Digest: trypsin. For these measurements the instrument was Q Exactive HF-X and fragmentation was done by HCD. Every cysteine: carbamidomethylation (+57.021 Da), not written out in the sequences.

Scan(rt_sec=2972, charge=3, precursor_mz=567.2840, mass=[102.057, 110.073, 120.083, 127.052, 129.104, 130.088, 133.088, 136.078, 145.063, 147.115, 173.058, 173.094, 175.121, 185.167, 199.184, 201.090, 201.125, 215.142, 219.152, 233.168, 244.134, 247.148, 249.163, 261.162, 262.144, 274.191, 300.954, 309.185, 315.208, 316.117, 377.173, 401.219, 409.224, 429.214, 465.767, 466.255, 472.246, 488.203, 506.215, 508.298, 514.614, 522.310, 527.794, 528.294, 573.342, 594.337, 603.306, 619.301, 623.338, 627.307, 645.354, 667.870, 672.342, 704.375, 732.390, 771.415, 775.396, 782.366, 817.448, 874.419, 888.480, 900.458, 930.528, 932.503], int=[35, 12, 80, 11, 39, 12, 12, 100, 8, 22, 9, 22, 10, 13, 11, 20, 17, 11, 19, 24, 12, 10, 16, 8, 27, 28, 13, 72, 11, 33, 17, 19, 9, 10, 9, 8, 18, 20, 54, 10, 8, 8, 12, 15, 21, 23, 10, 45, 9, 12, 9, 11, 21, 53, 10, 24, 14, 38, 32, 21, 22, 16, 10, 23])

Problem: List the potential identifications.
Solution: EGFIKDVEYIEDDK 99%

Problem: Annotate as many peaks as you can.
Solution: 147.115 (y1+) | 262.144 (y2+) | 377.173 (y3+) | 506.215 (y4+) | 619.301 (y5+) | 782.366 (y6+) | 627.307 (y10++) | 129.104 (y1-H2O+) | 130.088 (y1-NH3+) | 244.134 (y2-H2O+) | 488.203 (y4-H2O+) | 672.342 (b6-H2O+) | 771.415 (b7-H2O+) | 900.458 (b8-H2O+) | 102.057 (a1+) | 233.168 (internal FI-CO) | 261.162 (internal FI) | 472.246 (internal KDVE) | 120.083 (Imm-F) | 136.078 (Imm-Y)

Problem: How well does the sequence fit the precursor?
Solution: The calculated value is m/z 567.2736, and the resulting error is +18.4 ppm.

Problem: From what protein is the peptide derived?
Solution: Small ribosomal subunit protein uS8 (rpsH, A0A2R7ZUB7, Carnobacterium divergens), residues 43 to 56 (not unique: other genes encoding it, 1).

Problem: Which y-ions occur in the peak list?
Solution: y1, y2, y3, y4, y5, y6 and y10.